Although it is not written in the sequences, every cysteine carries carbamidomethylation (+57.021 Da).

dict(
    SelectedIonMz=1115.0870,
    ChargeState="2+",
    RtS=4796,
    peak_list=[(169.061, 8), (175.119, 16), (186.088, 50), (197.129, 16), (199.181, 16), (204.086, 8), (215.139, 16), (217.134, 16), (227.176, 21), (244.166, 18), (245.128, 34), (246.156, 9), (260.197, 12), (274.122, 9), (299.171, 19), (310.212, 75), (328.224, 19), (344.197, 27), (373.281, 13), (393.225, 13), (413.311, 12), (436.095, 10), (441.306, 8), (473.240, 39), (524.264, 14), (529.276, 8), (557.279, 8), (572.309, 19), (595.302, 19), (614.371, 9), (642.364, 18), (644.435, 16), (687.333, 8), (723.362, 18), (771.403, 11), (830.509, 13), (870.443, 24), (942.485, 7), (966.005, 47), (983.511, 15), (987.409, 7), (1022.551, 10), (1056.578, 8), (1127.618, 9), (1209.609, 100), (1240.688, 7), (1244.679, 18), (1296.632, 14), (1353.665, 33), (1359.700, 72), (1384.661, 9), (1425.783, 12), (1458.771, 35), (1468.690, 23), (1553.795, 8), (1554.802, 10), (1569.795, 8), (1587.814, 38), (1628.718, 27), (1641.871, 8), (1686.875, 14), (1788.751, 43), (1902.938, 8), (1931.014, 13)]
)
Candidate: GQLPFVEVN(deam)GDEIADSAIIIK 99%
Monoisotopic mass: 2228.1576 Da
Precursor mass error: +0.8 ppm
Cleavages seen: 11 of 20
Neutral mass: 2228.159 Da
Order taken from the database: G1-Q2, P4-F5, G10-I13, A14-D15, S16-I18, I20-K21
Identified fragments: 260.197 is y2; 373.281 is y3; 644.435 is y6; 830.509 is y8; 1244.679 is y12; 1359.700 is y13; 1458.771 is y14; 1587.814 is y15; 1686.875 is y16; 1931.014 is y18; 966.005 is y18^2; 1022.551 is y19^2; 186.088 is b2; 299.171 is b3; 642.364 is b6; 771.403 is b7; 1569.795 is y15-H2O; 169.061 is b2-NH3; 614.371 is a6; 344.197 is int(PFV); 473.240 is int(PFVE); 572.309 is int(PFVEV); 687.333 is int(PFVEVN(deam))

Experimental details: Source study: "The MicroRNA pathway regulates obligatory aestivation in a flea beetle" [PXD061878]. Species sampled: Psylliodes chrysocephalus. The sample: material: whole body, adult females (pool of 4). Protease for the digest: trypsin. Fragmentation was carried out by HCD, with Q Exactive as the instrument.